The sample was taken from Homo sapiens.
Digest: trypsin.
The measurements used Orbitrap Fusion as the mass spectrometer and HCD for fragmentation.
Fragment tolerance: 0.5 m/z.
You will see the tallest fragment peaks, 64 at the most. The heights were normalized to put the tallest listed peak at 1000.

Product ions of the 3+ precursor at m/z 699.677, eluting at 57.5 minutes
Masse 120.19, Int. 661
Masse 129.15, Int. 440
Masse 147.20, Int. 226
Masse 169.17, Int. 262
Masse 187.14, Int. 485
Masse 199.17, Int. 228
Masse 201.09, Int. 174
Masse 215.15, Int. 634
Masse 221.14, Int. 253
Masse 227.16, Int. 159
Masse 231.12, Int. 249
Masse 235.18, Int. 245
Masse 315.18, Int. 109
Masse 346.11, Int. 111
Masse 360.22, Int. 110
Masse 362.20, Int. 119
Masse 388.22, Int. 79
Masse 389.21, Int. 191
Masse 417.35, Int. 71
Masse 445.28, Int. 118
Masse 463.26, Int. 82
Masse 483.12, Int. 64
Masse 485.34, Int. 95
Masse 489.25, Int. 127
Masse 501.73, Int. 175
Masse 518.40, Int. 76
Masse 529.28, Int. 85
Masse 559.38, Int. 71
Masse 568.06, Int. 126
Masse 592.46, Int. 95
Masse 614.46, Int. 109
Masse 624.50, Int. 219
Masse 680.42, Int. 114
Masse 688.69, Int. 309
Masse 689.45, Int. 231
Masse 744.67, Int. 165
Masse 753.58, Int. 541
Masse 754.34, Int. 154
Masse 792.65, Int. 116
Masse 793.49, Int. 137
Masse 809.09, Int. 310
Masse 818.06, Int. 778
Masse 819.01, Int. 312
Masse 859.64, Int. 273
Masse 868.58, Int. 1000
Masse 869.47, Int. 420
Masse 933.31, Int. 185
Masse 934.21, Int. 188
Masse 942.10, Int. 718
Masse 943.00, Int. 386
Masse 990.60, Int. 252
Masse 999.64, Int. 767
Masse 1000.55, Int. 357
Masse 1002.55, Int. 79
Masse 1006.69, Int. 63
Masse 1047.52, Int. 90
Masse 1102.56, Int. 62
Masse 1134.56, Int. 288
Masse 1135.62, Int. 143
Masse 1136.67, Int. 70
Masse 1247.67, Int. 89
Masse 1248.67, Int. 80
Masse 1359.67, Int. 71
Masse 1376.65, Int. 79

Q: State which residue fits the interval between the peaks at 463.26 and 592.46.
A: The residue mass of glutamate (E) is 129.04, which matches the gap of 129.20.

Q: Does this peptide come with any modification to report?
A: No, none.

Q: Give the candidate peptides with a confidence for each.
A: VDFTEEEISNMRKELEK, 99%

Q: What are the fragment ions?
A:
147.20,y1
389.21,y3
518.40,y4
1047.52,y8
1134.56,y9
568.06,y9++
1247.67,y10
624.50,y10++
1376.65,y11
688.69,y11++
753.58,y12++
818.06,y13++
868.58,y14++
942.10,y15++
999.64,y16++
215.15,b2
362.20,b3
463.26,b4
592.46,b5
129.15,y1-H2O
1359.67,y11-NH3
809.09,y13-H2O++
859.64,y14-H2O++
990.60,y16-H2O++
445.28,b4-H2O
187.14,a2
933.31,y7 or y15-H2O++
120.19,imm. F
1135.62,y9 isotope
1248.67,y10 isotope

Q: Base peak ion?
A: That peak, m/z 868.58, is y14++: the last 14 residues (TEEEISNMRKELEK), charge 2+.

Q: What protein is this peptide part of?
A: Ras GTPase-activating-like protein IQGAP2 (IQGAP2, Q13576), residues 172 to 188.

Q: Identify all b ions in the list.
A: b2, b3, b4 and b5.

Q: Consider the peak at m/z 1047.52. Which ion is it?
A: What appears at m/z 1047.52 is y8, namely the last 8 residues (NMRKELEK), charge 1+.